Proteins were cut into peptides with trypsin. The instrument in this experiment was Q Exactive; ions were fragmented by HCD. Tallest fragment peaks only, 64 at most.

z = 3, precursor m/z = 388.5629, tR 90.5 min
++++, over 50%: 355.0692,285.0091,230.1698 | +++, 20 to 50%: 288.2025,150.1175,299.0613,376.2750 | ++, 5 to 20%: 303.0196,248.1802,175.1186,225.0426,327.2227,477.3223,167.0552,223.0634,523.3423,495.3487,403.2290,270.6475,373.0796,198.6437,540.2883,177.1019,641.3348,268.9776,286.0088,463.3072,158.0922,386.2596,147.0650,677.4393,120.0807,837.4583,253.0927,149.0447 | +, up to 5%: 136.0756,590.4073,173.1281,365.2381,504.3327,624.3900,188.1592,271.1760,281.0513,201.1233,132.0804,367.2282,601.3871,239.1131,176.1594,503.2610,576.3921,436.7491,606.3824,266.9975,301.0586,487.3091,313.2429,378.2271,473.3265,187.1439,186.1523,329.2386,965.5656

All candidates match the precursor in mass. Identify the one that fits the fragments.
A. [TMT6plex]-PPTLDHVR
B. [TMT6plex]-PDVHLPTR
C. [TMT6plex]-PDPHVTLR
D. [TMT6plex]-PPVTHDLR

D

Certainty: 99%
Explained peaks:
intact tag 230.1698
y2 288.2025
y1 175.1186
b1 327.2227
b3 523.3423
a3 495.3487
y3 403.2290
y4++ 270.6475
y4 540.2883
y5 641.3348
y1-NH3 158.0922
y7 837.4583
b4 624.3900
y2-NH3 271.1760
b4-H2O 606.3824